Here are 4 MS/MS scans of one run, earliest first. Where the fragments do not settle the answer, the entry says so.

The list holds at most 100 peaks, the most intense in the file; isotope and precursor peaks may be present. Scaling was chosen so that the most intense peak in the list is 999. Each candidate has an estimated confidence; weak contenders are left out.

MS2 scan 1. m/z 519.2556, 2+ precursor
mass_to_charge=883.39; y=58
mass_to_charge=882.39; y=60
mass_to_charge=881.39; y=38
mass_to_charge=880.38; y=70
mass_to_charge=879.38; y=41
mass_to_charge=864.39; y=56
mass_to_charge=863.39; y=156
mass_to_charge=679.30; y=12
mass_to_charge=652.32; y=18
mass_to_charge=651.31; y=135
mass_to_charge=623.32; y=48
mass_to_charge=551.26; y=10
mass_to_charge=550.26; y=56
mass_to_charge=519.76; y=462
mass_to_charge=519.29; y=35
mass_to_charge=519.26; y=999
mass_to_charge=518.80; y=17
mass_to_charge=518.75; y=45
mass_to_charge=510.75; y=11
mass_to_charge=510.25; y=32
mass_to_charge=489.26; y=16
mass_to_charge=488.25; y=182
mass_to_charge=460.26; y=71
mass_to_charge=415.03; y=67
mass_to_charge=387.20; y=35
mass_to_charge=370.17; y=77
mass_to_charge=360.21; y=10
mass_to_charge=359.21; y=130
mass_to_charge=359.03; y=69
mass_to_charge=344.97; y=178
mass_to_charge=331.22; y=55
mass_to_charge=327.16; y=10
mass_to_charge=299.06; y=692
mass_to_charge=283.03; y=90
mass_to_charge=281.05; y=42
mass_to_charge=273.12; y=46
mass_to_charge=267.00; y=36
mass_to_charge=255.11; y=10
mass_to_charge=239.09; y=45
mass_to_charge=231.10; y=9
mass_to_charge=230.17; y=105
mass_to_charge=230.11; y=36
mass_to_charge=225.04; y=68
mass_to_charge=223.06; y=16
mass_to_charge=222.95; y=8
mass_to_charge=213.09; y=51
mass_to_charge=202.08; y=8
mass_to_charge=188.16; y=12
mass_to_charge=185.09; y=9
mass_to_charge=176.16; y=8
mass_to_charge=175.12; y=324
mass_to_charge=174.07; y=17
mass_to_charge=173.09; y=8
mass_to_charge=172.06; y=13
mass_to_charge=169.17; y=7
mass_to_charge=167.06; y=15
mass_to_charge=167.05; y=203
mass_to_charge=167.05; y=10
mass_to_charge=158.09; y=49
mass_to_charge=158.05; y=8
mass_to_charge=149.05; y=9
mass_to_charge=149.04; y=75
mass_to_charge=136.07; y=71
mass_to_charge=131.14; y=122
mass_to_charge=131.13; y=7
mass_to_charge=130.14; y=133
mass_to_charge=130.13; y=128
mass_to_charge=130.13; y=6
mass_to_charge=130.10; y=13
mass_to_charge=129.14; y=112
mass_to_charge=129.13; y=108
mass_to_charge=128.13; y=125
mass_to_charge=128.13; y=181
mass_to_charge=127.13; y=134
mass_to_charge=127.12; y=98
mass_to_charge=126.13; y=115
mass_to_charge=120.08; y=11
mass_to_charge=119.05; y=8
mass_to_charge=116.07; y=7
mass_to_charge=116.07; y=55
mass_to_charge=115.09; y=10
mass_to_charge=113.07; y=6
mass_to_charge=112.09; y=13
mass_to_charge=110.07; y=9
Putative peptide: [TMT6plex]-EEGGSSSR 0.80
Precursor neutral mass: 1036.497 Da
Assignments: 175.12 -> y1; 550.26 -> y6; 679.30 -> y7; 359.21 -> b1; 488.25 -> b2; 863.39 -> b7; 158.09 -> y1-NH3; 331.22 -> a1; 460.26 -> a2; 510.25 -> precursor-H2O 2+; 519.26 -> precursor 2+; 202.08 -> int GGS; 112.09 -> R-NH3 immonium; 230.17 -> cleaved tag; 126.13 -> reporter ion; 127.12 -> reporter ion; 127.13 -> reporter ion; 128.13 -> reporter ion; 128.13 -> reporter ion; 129.13 -> reporter ion; 129.14 -> reporter ion; 130.13 -> reporter ion; 130.13 -> reporter ion; 130.14 -> reporter ion; 131.13 -> reporter ion; 131.14 -> reporter ion; 360.21 -> b1 M+1; 489.26 -> b2 M+1; 510.75 -> precursor-H2O 2+ M+1; 519.76 -> precursor 2+ M+1; 551.26 -> y6 M+1; 864.39 -> b7 M+1

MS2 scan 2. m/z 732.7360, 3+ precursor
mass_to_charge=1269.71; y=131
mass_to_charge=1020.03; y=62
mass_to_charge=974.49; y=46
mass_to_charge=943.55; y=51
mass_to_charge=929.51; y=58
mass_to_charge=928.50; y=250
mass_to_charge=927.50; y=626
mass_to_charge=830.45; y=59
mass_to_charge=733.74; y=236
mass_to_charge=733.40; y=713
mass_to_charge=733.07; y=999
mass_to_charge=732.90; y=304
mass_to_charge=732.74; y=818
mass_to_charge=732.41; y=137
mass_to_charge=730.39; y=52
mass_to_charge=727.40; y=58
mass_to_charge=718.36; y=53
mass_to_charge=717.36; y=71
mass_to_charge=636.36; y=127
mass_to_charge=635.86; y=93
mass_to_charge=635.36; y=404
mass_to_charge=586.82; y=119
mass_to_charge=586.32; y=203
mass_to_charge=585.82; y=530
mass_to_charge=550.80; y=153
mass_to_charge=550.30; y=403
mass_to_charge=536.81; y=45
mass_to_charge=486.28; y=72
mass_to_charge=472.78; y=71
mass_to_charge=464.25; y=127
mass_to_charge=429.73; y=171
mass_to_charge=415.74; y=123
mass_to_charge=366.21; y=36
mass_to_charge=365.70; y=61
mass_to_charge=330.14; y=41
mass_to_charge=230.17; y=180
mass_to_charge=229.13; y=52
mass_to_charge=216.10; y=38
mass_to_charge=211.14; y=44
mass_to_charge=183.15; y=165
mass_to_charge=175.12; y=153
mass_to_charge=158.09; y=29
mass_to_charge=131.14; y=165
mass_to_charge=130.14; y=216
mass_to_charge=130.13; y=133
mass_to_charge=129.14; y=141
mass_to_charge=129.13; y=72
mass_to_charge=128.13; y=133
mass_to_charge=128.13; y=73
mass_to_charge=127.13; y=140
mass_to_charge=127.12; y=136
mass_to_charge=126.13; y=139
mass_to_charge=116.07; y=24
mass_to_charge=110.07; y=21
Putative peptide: [TMT6plex]-SRQEQIQAVPIANSQAAR 0.99
Error: -5.1 ppm | Precursor neutral mass: 2195.186 Da | Order not shown by the fragments: S1-E4, A12-A17
Assignments: 175.12 -> y1; 717.36 -> y7; 830.45 -> y8; 927.50 -> y9; 464.25 -> y9 2+; 730.39 -> b4; 365.70 -> b4 2+; 429.73 -> b5 2+; 486.28 -> b6 2+; 550.30 -> b7 2+; 585.82 -> b8 2+; 1269.71 -> b9; 635.36 -> b9 2+; 158.09 -> y1-NH3; 229.13 -> y2-NH3; 732.74 -> precursor 3+; 183.15 -> int PI-CO; 211.14 -> int PI; 216.10 -> int SQ; 330.14 -> int NSQ; 230.17 -> cleaved tag; 126.13 -> reporter ion; 127.12 -> reporter ion; 127.13 -> reporter ion; 128.13 -> reporter ion; 128.13 -> reporter ion; 129.13 -> reporter ion; 129.14 -> reporter ion; 130.13 -> reporter ion; 130.14 -> reporter ion; 131.14 -> reporter ion; 366.21 -> b4 2+ M+1; 550.80 -> b7 2+ M+1; 586.32 -> b8 2+ M+1; 586.82 -> b8 2+ M+2; 635.86 -> b9 2+ M+1; 636.36 -> b9 2+ M+2; 718.36 -> y7 M+1; 733.07 -> precursor 3+ M+1; 733.40 -> precursor 3+ M+2; 733.74 -> precursor 3+ M+3; 928.50 -> y9 M+1; 929.51 -> y9 M+2

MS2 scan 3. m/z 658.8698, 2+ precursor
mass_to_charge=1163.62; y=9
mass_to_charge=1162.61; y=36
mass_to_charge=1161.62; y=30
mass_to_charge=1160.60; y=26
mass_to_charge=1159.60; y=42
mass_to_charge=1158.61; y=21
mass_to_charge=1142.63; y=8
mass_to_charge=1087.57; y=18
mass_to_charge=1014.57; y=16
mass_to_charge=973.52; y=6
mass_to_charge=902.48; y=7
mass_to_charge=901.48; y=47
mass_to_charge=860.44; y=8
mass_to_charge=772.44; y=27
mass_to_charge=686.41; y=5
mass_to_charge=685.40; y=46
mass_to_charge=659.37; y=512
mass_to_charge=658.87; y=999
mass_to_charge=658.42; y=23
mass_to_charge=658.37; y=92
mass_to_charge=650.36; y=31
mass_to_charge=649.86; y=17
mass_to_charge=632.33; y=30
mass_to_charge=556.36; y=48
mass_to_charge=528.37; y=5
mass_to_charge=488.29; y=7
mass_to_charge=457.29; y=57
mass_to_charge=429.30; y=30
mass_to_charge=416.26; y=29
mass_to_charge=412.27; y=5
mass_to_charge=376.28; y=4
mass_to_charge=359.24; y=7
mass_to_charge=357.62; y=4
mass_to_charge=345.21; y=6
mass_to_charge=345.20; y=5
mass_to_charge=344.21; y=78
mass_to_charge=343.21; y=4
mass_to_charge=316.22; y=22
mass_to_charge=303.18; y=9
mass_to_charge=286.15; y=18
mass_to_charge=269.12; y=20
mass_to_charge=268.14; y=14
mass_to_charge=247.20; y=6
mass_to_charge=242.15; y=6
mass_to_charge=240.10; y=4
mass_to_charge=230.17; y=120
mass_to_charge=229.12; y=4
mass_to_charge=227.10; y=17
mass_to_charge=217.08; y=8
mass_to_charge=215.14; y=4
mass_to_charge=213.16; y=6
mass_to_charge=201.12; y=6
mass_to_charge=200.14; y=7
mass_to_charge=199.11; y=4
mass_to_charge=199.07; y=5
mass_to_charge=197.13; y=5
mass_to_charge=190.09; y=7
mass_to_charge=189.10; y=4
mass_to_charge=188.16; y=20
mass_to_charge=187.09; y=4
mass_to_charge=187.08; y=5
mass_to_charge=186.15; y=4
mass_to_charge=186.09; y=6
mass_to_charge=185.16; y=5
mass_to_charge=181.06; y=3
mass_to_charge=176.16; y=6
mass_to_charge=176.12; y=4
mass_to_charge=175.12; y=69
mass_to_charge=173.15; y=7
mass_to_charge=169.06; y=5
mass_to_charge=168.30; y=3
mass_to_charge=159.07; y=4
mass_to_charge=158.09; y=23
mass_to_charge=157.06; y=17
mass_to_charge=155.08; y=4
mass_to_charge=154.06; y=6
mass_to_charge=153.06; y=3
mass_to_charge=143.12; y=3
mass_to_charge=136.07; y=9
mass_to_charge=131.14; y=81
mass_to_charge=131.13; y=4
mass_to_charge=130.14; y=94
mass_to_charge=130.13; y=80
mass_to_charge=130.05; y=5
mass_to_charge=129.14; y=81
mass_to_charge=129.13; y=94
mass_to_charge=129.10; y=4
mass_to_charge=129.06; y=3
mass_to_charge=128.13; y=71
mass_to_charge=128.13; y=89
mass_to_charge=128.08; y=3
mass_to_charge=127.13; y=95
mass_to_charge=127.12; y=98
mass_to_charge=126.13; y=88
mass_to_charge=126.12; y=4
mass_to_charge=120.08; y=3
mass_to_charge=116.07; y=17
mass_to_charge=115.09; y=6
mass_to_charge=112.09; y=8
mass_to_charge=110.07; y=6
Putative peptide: [TMT6plex]-NLVESELQR 0.99
Error: -3.7 ppm | Precursor neutral mass: 1315.725 Da | Order not shown by the fragments: none
Assignments: 175.12 -> y1; 303.18 -> y2; 416.26 -> y3; 632.33 -> y5; 860.44 -> y7; 973.52 -> y8; 344.21 -> b1; 457.29 -> b2; 556.36 -> b3; 685.40 -> b4; 772.44 -> b5; 901.48 -> b6; 1014.57 -> b7; 1142.63 -> b8; 158.09 -> y1-NH3; 286.15 -> y2-NH3; 316.22 -> a1; 429.30 -> a2; 528.37 -> a3; 649.86 -> precursor-H2O 2+; 650.36 -> precursor-NH3 2+; 658.87 -> precursor 2+; 185.16 -> int LV-CO; 199.07 -> int ES-H2O; 201.12 -> int VE-CO; 213.16 -> int LV; 217.08 -> int ES; 229.12 -> int VE; 242.15 -> int LQ; 112.09 -> R-NH3 immonium; 230.17 -> cleaved tag; 126.12 -> reporter ion; 126.13 -> reporter ion; 127.12 -> reporter ion; 127.13 -> reporter ion; 128.13 -> reporter ion; 128.13 -> reporter ion; 129.13 -> reporter ion; 129.14 -> reporter ion; 130.13 -> reporter ion; 130.14 -> reporter ion; 131.13 -> reporter ion; 131.14 -> reporter ion; 176.12 -> y1 M+1; 345.21 -> b1 M+1; 659.37 -> precursor 2+ M+1; 686.41 -> b4 M+1; 902.48 -> b6 M+1

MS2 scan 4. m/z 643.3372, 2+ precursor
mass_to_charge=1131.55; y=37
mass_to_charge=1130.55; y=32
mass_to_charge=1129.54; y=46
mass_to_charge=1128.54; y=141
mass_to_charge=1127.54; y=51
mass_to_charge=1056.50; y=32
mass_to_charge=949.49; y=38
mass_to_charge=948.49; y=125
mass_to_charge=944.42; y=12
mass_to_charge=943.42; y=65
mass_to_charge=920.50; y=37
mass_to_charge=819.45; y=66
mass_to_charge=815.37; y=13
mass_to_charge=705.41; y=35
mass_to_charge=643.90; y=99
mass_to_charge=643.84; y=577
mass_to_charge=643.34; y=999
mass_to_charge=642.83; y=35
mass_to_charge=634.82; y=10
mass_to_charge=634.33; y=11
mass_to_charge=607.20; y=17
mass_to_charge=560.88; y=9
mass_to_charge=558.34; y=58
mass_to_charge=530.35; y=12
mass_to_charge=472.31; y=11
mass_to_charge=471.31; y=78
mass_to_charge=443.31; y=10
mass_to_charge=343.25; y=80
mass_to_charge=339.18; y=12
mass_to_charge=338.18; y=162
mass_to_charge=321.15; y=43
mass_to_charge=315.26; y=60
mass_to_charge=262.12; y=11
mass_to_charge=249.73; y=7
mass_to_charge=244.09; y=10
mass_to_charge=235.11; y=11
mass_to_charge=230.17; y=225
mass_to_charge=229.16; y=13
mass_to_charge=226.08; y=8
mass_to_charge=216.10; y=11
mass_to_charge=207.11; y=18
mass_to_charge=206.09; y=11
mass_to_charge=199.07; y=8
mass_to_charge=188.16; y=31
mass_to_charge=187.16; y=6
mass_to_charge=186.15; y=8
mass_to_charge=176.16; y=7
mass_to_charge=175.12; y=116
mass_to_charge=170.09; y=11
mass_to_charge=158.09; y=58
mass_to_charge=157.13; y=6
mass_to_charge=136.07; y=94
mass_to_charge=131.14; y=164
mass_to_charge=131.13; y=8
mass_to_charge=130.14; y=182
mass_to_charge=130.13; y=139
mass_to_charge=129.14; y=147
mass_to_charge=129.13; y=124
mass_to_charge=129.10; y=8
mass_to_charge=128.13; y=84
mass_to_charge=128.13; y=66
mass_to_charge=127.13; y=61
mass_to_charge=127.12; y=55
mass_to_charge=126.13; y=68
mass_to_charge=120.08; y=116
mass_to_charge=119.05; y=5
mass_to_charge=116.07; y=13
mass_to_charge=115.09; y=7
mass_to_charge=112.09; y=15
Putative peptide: [TMT6plex]-LQSFNEYR 0.99
Error: -5.2 ppm | From protein: Prostaglandin G/H synthase 1 (Ptgs1, Q63921) | Location: 462-469 | Precursor neutral mass: 1284.660 Da | Order not shown by the fragments: none
Assignments: 175.12 -> y1; 338.18 -> y2; 815.37 -> y6; 943.42 -> y7; 343.25 -> b1; 471.31 -> b2; 558.34 -> b3; 705.41 -> b4; 819.45 -> b5; 948.49 -> b6; 158.09 -> y1-NH3; 321.15 -> y2-NH3; 315.26 -> a1; 443.31 -> a2; 530.35 -> a3; 920.50 -> a6; 634.33 -> precursor-H2O 2+; 634.82 -> precursor-NH3 2+; 643.34 -> precursor 2+; 207.11 -> int SF-CO; 216.10 -> int QS; 226.08 -> int NE-H2O; 235.11 -> int SF; 244.09 -> int NE; 262.12 -> int FN; 112.09 -> R-NH3 immonium; 120.08 -> F immonium; 136.07 -> Y immonium; 230.17 -> cleaved tag; 126.13 -> reporter ion; 127.12 -> reporter ion; 127.13 -> reporter ion; 128.13 -> reporter ion; 128.13 -> reporter ion; 129.13 -> reporter ion; 129.14 -> reporter ion; 130.13 -> reporter ion; 130.14 -> reporter ion; 131.13 -> reporter ion; 131.14 -> reporter ion; 339.18 -> y2 M+1; 472.31 -> b2 M+1; 643.84 -> precursor 2+ M+1; 944.42 -> y7 M+1; 949.49 -> b6 M+1

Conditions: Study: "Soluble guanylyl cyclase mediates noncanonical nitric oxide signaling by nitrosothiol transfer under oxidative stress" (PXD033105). Species in the dataset: Mus musculus and Rattus norvegicus. The study asks how soluble guanylyl cyclase (GC1) alpha subunit transfers nitrosothiols to other proteins (transnitrosation) under oxidative stress, including to oxidized thioredoxin 1 and RhoA. Cysteine S-nitrosation targets were identified by TMT-labelled quantitative proteomics with biotin-switch enrichment of modified peptides. Digest: trypsin. Instrument for these spectra: Q Exactive HF.